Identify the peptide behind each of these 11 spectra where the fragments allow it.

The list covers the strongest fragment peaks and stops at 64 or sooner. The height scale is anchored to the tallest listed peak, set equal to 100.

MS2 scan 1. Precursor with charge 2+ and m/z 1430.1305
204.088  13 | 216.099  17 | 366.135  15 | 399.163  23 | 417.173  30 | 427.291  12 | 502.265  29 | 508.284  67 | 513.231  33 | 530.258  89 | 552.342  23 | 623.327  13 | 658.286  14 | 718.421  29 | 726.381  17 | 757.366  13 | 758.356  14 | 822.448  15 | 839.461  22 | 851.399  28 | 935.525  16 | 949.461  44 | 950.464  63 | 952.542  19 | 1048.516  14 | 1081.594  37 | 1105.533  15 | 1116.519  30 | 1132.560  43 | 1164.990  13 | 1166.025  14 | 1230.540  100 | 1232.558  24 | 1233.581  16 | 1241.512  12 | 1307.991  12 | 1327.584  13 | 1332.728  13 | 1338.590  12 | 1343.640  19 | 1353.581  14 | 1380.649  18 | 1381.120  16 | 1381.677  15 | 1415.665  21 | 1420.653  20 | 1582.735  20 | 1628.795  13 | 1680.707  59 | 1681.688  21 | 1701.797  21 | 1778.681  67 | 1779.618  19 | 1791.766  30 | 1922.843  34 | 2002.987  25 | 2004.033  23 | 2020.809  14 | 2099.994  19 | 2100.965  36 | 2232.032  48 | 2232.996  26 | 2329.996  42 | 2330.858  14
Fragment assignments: 427.29 y3 | 1778.68 y13 | 2020.81 y15 | 2330.00 y18 | 216.10 b2 | 417.17 b4 | 530.26 b5 | 726.38 b7 | 839.46 b8 | 952.54 b9 | 1081.59 b10 | 1680.71 y13-98 | 1922.84 y15-98 | 2232.03 y18-98 | 1116.52 y18-98^2+ | 399.16 b4-18 | 513.23 b5-17 | 822.45 b8-17 | 935.53 b9-17 | 502.27 a5 | 552.34 int. PVILE
Assignment: NTSNIPVILEPET(ph)EES(ph)ENEFYIK(+4) 85%
Precursor neutral mass: 2858.246 Da

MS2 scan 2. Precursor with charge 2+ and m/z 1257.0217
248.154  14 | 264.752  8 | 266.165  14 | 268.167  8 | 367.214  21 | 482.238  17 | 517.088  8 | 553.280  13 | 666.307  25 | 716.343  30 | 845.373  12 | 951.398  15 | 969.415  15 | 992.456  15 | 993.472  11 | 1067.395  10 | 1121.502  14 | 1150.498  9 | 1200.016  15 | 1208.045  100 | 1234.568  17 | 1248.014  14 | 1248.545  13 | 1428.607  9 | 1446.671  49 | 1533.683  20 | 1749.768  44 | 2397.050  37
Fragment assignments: 266.17 y2 | 367.21 y3 | 482.24 y4 | 553.28 y5 | 716.34 y6 | 845.37 y7 | 992.46 y8 | 1121.50 y9 | 1234.57 y10 | 1446.67 y12 | 1533.68 y13 | 1749.77 y15 | 248.15 b2 | 1067.40 b9 | 666.31 b6-98 | 969.42 b9-98 | 1208.05 precursor-98^2+ | 1248.01 precursor-18^2+
Assignment: K(+4)DS(ph)EGYSESPDLEFEYADTDK(+4) 95%
Precursor neutral mass: 2512.029 Da

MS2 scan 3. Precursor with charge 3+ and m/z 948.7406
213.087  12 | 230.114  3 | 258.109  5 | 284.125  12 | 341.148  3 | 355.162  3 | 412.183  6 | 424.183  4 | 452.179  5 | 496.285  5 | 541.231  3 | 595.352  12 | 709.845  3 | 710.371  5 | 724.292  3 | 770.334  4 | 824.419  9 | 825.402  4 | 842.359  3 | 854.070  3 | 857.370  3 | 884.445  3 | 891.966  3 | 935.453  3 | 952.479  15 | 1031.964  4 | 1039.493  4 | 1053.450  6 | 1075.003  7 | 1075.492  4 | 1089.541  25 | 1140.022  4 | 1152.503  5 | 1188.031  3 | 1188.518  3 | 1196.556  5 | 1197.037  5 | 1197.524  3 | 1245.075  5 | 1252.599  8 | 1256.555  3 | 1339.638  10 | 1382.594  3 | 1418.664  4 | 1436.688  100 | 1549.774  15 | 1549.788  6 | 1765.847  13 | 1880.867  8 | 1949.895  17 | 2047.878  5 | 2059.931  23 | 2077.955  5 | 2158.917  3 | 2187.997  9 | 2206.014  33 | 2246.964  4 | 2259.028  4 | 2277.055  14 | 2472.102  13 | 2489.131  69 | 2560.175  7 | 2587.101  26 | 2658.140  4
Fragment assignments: 496.29 y4 | 595.35 y5 | 710.37 y6 | 824.42 y7 | 952.48 y8 | 1089.54 y9 | 1252.60 y10 | 1339.64 y11 | 1436.69 y12 | 1549.77 y13 | 1765.85 y15 | 1880.87 y16 | 2047.88 y17 | 2246.96 y19 | 1152.50 y20^2+ | 1188.03 y21^2+ | 2587.10 y23 | 2658.14 y24 | 258.11 b3 | 355.16 b4 | 541.23 b6 | 935.45 y8-17 | 1418.66 y12-18 | 709.85 y12-18^2+ | 1949.90 y17-98 | 2077.96 y18-98 | 2158.92 y18-17 | 1039.49 y18-98^2+ | 1075.00 y19-98^2+ | 2206.01 y20-98 | 2277.06 y21-98 | 1196.56 y22-98^2+ | 2489.13 y23-98 | 1245.08 y23-98^2+ | 2560.18 y24-98 | 452.18 b5-18 | 230.11 a3 | 213.09 int. PD | 284.13 int. DAP | 341.15 int. PDAG | 412.18 int. PDAGA
Assignment: ADAPDAGAQS(ph)DSELPSYHQNDVSLDR(+6) 90%; ADAPDAGAQSDS(ph)ELPSYHQNDVSLDR(+6) 10%
Precursor neutral mass: 2843.200 Da

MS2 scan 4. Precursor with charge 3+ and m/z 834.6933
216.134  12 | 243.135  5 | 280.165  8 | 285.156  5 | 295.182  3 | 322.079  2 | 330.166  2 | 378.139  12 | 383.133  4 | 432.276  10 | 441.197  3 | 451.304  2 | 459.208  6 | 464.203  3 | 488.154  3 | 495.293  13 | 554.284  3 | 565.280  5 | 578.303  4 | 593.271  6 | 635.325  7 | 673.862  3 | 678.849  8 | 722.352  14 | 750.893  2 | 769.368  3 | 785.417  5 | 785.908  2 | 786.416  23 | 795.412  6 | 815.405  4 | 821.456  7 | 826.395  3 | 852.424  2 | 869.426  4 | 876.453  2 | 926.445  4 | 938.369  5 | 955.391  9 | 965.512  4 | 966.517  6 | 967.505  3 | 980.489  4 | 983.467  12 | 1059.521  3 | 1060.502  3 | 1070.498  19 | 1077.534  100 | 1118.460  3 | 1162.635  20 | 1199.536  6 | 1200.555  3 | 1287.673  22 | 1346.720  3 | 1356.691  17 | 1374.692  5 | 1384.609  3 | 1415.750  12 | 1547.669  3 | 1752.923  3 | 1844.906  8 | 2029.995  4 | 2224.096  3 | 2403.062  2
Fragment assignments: 295.18 y2 | 578.30 y5 | 635.33 y6 | 722.35 y7 | 869.43 y8 | 926.45 y9 | 983.47 y10 | 1070.50 y11 | 1199.54 y12 | 1384.61 y14 | 1547.67 y15 | 955.39 b9 | 1118.46 b10 | 938.37 b9-17
Assignment: QDHPSSM(ox)GVYGQESGGFSGPGENR(+6) 90%
Precursor neutral mass: 2501.058 Da

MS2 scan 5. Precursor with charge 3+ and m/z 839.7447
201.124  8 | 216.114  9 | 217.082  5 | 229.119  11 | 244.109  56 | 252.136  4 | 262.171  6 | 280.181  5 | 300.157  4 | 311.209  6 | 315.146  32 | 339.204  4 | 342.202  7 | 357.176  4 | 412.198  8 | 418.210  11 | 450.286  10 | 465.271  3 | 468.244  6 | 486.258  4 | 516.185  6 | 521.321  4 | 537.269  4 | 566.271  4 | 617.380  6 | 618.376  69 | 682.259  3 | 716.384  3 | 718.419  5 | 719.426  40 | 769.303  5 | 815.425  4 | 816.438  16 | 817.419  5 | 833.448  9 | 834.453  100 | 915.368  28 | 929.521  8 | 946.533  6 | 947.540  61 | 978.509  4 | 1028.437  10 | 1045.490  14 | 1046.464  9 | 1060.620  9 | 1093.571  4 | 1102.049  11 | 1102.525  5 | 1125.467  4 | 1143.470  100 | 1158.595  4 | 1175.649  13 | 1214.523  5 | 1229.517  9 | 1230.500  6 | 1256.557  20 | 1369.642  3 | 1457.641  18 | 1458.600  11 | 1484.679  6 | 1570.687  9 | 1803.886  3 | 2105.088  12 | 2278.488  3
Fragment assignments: 280.18 y2 | 450.29 y4 | 521.32 y5 | 618.38 y6 | 719.43 y7 | 834.45 y8 | 947.54 y9 | 1060.62 y10 | 1175.65 y11 | 1102.05 y22^2+ | 244.11 b2 | 315.15 b3 | 412.20 b4 | 566.27 b6 | 1570.69 b16 | 262.17 y2-18 | 816.44 y8-18 | 817.42 y8-17 | 929.52 y9-18 | 465.27 y9-18^2+ | 216.11 a2 | 201.12 int. LD-28 | 217.08 int. DT | 229.12 int. LD | 252.14 int. PPG | 300.16 int. ALD | 339.20 int. PAGL | 342.20 int. LDL | 357.18 int. GALD | 468.24 int. PAGLE | 516.19 int. PPGPS(ph)
Assignment: GWAPPGPS(ph)PSSGALDLLDTPAGLEK(+4) 75%; GWAPPGPSPS(ph)SGALDLLDTPAGLEK(+4) 15%; GWAPPGPSPSS(ph)GALDLLDTPAGLEK(+4) 10%
Precursor neutral mass: 2516.212 Da

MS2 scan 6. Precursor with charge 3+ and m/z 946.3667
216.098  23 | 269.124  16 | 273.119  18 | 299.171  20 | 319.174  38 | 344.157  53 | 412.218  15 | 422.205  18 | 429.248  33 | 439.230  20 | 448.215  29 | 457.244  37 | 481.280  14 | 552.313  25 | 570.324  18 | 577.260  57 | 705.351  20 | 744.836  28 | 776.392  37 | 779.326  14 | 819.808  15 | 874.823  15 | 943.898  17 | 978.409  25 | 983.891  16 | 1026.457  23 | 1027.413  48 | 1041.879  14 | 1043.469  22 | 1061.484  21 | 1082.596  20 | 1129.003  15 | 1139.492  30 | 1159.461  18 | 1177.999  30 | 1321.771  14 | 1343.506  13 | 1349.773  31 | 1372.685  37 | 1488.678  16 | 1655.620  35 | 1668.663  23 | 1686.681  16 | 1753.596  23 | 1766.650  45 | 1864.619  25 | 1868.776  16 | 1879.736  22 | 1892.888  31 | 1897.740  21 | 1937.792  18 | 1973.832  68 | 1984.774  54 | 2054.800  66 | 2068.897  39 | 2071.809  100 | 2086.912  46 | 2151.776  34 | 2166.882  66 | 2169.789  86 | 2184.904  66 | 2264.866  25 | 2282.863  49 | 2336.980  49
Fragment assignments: 319.17 y3 | 448.22 y4 | 577.26 y5 | 705.35 y6 | 776.39 y7 | 1159.46 y10 | 344.16 b4 | 457.24 b5 | 570.32 b6 | 216.10 y4-17^2+ | 1061.48 y10-98 | 1343.51 y12-98 | 1753.60 y15-98 | 1041.88 y18-98^2+ | 2169.79 y19-98 | 2282.86 y20-98 | 269.12 b3-18 | 439.23 b5-18 | 552.31 b6-18 | 429.25 a5 | 273.12 int. SQG | 299.17 int. QGL
Assignment: ASQGLLSSIENS(ph)ES(ph)DSS(ph)EAKEEGSR 35%; ASQGLLSSIENS(ph)ES(ph)DS(ph)SEAKEEGSR 35%; ASQGLLSS(ph)IENSES(ph)DSS(ph)EAKEEGSR 10%; ASQGLLSS(ph)IENSES(ph)DS(ph)SEAKEEGSR 10%
Precursor neutral mass: 2836.078 Da

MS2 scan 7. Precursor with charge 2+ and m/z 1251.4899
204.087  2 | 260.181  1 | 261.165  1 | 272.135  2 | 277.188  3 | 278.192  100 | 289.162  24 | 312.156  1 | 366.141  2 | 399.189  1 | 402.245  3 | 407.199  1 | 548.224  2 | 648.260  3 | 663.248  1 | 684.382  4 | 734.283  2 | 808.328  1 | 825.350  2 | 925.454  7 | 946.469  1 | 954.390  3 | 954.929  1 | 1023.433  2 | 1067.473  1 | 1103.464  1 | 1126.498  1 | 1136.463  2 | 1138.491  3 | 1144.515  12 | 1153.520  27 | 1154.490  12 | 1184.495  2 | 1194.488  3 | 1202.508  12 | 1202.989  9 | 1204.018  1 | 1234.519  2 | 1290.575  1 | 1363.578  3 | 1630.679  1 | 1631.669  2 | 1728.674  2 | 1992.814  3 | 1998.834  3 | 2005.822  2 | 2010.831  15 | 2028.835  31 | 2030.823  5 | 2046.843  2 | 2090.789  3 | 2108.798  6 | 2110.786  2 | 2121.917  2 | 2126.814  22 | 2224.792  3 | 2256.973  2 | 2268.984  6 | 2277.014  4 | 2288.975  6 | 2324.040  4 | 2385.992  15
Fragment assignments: 278.19 y2 | 684.38 y5 | 1023.43 y8 | 399.19 b4 | 2224.79 b20 | 260.18 y2-18 | 261.17 y2-17 | 925.45 y8-98 | 1290.58 y11-98 | 2005.82 y18-98 | 2126.81 b20-98 | 1202.51 precursor-98^2+ | 312.16 int. PVD | 407.20 int. DR(+6)E
Assignment: SPVDS(ph)LSSSSSSYDGS(ph)DR(+6)EDPR(+6) 30%; SPVDSLS(ph)SSSSSYDGS(ph)DR(+6)EDPR(+6) 10%; S(ph)PVDSLSSSSSSYDGS(ph)DR(+6)EDPR(+6) 10%; SPVDSLSSSSS(ph)SYDGS(ph)DR(+6)EDPR(+6) 10%
Precursor neutral mass: 2500.965 Da

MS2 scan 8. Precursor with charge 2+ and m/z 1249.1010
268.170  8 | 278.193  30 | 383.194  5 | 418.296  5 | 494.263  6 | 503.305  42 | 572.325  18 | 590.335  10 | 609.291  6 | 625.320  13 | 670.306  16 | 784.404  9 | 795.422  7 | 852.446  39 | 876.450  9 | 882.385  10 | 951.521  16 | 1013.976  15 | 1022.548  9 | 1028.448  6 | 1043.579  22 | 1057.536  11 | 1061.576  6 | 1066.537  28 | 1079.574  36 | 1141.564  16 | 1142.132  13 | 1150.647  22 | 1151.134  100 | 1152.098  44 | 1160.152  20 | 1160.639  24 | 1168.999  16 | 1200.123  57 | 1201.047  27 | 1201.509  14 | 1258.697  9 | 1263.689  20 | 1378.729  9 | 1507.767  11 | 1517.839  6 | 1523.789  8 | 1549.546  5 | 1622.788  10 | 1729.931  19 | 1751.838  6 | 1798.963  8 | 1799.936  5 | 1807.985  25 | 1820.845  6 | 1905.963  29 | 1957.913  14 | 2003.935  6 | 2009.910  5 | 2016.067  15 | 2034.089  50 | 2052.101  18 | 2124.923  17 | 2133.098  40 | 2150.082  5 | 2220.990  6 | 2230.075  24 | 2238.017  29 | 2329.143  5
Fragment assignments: 278.19 y2 | 503.31 y4 | 670.31 y5 | 882.39 y7 | 1141.56 y9 | 2003.94 y17 | 268.17 b3 | 494.26 b5 | 876.45 b9 | 572.33 y5-98 | 784.40 y7-98 | 1043.58 y9-98 | 1523.79 y13-98 | 1905.96 y17-98 | 1066.54 y19-98^2+ | 1517.84 b15-98 | 1729.93 b17-98 | 1200.12 precursor-98^2+ | 383.19 int. PGLD | 609.29 int. PEPGLD
Assignment: APVPEPGLDLSLS(ph)PR(+6)PDS(ph)PQPR(+6) 85%; APVPEPGLDLS(ph)LSPR(+6)PDS(ph)PQPR(+6) 5%
Precursor neutral mass: 2496.187 Da

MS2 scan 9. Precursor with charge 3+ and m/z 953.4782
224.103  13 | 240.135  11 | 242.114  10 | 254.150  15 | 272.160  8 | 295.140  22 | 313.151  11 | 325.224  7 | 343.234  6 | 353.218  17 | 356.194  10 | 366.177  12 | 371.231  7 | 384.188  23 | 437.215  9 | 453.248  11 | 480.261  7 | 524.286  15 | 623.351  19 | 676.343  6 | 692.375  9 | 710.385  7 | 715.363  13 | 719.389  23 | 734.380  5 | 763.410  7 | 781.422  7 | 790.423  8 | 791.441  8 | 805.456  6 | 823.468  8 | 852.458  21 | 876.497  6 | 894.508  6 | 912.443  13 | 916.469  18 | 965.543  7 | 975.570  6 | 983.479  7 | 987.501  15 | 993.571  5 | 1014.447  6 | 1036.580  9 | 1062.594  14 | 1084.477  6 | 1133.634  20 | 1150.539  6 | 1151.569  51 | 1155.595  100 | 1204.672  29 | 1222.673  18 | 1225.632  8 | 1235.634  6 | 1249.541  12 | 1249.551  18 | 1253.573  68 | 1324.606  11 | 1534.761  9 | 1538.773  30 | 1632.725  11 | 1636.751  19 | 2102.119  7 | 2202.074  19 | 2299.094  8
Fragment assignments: 480.26 y4 | 719.39 y7 | 790.42 y8 | 1014.45 y10 | 1253.57 y13 | 1324.61 y14 | 1636.75 y18 | 272.16 b3 | 371.23 b4 | 823.47 b10 | 894.51 b11 | 993.57 b12 | 1222.67 b15 | 916.47 y10-98 | 987.50 y11-98 | 1155.60 y13-98 | 1538.77 y18-98 | 1151.57 y27-18^2+ | 254.15 b3-18 | 353.22 b4-18 | 805.46 b10-18 | 876.50 b11-18 | 975.57 b12-18 | 1062.59 b13-18 | 1133.63 b14-18 | 1204.67 b15-18 | 343.23 a4 | 224.10 int. PGS-18 | 240.14 int. AAP | 242.11 int. PGS | 313.15 int. APGS | 384.19 int. PGSAA | 453.25 int. PAGGAV
Assignment: LASVPAGGAVAVSAAPGSAAPAAGS(ph)APAAAEEK(+4) 90%
Precursor neutral mass: 2857.413 Da

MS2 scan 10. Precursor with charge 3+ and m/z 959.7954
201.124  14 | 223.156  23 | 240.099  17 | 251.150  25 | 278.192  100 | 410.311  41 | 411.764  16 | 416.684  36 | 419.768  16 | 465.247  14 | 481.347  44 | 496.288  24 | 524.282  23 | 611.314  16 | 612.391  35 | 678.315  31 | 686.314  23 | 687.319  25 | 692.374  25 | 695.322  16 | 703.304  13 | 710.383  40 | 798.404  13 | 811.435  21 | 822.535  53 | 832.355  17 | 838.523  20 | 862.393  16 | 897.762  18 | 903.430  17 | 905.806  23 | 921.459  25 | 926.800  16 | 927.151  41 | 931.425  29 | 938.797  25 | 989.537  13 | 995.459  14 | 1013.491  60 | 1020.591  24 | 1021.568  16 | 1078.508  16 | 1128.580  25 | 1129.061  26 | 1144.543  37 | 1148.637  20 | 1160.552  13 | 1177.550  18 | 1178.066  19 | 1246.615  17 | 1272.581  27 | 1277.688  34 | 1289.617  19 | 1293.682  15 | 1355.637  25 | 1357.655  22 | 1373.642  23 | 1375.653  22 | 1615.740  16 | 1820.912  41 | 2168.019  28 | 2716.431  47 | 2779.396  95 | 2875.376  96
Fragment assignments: 278.19 y2 | 410.31 y3 | 481.35 y4 | 612.39 y5 | 822.54 y7 | 411.76 y7^2+ | 989.54 y8 | 1246.62 y10 | 1375.65 y11 | 2168.02 y18 | 1177.55 y20^2+ | 1289.62 y22^2+ | 897.76 y23^3+ | 524.28 b5 | 611.31 b6 | 710.38 b7 | 811.44 b8 | 1013.49 b10 | 695.32 b13^2+ | 1020.59 y9-98 | 1148.64 y10-98 | 1277.69 y11-98 | 1357.66 y11-18 | 1128.58 y20-98^2+ | 692.37 b7-18 | 686.31 b13-18^2+ | 496.29 a5 | 927.15 precursor-98^3+ | 201.12 int. IS
Assignment: SVISHSVTSDM(ox)QTIEQES(ph)PIMAK(+4)PR(+6) 98%
Precursor neutral mass: 2876.364 Da

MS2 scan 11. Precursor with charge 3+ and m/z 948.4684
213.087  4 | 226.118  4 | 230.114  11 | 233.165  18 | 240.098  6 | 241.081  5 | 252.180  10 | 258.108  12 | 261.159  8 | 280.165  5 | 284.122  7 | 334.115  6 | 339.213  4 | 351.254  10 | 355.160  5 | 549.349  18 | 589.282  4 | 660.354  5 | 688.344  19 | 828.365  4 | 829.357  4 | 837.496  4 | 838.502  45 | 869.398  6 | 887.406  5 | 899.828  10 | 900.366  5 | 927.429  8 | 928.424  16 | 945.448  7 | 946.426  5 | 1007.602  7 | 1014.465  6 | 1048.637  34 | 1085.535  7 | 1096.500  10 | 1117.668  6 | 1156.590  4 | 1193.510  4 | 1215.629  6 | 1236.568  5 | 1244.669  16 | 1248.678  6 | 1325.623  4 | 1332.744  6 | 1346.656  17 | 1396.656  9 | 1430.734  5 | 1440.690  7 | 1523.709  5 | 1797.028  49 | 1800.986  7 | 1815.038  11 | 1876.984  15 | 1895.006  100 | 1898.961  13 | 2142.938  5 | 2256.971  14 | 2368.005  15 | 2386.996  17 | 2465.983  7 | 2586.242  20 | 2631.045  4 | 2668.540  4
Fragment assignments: 351.25 y3 | 838.50 y7 | 1048.64 y9 | 1215.63 y10 | 1430.73 y12 | 1898.96 y18 | 2586.24 y25 | 258.11 b2 | 355.16 b3 | 945.45 b9 | 1117.67 y10-98 | 1332.74 y12-98 | 1800.99 y18-98 | 1244.67 y25-98^2+ | 240.10 b2-18 | 241.08 b2-17 | 828.37 b8-18 | 829.36 b8-17 | 927.43 b9-18 | 928.42 b9-17 | 1096.50 b11-17 | 1325.62 b14-17 | 1396.66 b15-17 | 230.11 a2 | 284.12 int. EPG
Assignment: QEPGEAPHVPATGAASQS(ph)PLPQYVTVK(+4) 90%
Precursor neutral mass: 2842.383 Da

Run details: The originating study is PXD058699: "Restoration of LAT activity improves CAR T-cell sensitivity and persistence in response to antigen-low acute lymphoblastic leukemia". The specimen is from Homo sapiens. Proteins were digested with trypsin. Measured on Q Exactive HF-X. Fragments with a clear isotope pattern were recalculated as singly charged ions.